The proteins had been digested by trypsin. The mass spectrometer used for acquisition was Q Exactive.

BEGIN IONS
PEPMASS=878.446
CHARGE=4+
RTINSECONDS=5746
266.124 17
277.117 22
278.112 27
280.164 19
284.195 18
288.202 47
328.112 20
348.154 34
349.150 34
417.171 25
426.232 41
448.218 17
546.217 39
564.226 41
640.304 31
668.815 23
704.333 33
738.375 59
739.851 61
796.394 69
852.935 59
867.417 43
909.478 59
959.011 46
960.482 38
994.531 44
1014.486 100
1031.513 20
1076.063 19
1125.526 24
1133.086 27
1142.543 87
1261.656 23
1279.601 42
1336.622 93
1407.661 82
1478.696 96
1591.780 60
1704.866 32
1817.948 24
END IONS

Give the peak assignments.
[(288.202, "y_2 +LR"), (738.375, "y_6"), (867.417, "y_7 +E"), (1014.486, "y_8 +F"), (1142.543, "y_9 +Q"), (1279.601, "y_10 +H"), (640.304, "y_10(2+)"), (1336.622, "y_11 +G"), (668.815, "y_11(2+)"), (1407.661, "y_12 +A"), (704.333, "y_12(2+)"), (1478.696, "y_13 +A"), (739.851, "y_13(2+)"), (1591.780, "y_14 +L"), (796.394, "y_14(2+)"), (1704.866, "y_15 +L"), (852.935, "y_15(2+)"), (1817.948, "y_16 +L"), (909.478, "y_16(2+)"), (959.011, "y_17(2+) +V"), (994.531, "y_18(2+) +A"), (1076.063, "y_19(2+) +Y"), (1133.086, "y_20(2+) +N"), (1261.656, "y_23(2+) +SGI"), (348.154, "b_3 +AFE"), (564.226, "b_5 +SE"), (1125.526, "y_9-17"), (417.171, "b_4-18"), (546.217, "b_5-18"), (266.124, "internal-HQ"), (277.117, "internal-FE"), (278.112, "internal-NY"), (284.195, "internal-AVL"), (349.150, "internal-NYA"), (426.232, "internal-PSLQ"), (448.218, "internal-GINY")]

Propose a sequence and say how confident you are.
#1 AFESEPSLQSGINYAVLLLAAGHQFESSFELR (99%)

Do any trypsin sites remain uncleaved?
No missed sites.

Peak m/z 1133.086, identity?
The peak at m/z 1133.086 is the ion y_20(2+), which here means the last 20 residues (NYAVLLLAAGHQFESSFELR), charge 2+.

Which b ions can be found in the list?
b3 and b5.